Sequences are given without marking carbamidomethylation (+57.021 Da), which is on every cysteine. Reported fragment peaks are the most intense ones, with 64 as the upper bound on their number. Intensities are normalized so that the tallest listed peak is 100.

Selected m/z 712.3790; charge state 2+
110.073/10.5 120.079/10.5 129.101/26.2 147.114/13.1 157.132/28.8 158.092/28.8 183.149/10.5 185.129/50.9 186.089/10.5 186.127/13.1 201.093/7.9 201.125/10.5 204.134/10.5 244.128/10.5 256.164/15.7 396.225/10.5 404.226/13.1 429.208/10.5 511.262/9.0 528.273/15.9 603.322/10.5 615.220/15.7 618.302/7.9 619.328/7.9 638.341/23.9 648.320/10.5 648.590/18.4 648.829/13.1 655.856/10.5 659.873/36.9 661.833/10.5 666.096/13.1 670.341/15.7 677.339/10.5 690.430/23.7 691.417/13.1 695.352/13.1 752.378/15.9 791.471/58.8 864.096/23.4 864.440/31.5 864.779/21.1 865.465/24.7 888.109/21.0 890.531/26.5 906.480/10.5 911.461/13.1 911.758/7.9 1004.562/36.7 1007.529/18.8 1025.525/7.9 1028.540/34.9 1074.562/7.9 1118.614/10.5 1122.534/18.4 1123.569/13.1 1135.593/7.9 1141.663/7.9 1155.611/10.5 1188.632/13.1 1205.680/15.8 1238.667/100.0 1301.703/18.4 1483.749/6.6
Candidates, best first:
#1 NAPLYLNPHAWK [99%]
Elemental formula: C68H98N18O16 | Theoretical neutral mass: 1422.7408 Da | Explained intensity: 27% | Bond coverage: 7 of 11 | Measured neutral mass: 1422.743 Da
Peak annotations: 110.073 (imm(H)), 129.101 (y1-H2O+), 147.114 (y1+), 158.092 (a2+), 186.089 (b2+), 396.225 (b4+), 404.226 (y3+), 638.341 (y5+), 752.378 (y6+), 865.465 (y7+), 1028.540 (y8+), 1238.667 (y10+)

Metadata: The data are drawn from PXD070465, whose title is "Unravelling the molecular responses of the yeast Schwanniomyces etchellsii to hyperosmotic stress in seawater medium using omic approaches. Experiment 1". Conditions of this sample: organism: Schwanniomyces etchellsii; strain: CECT 11406; material: yeast cells. Cleavage enzyme: trypsin. MS used: TripleTOF 6600+.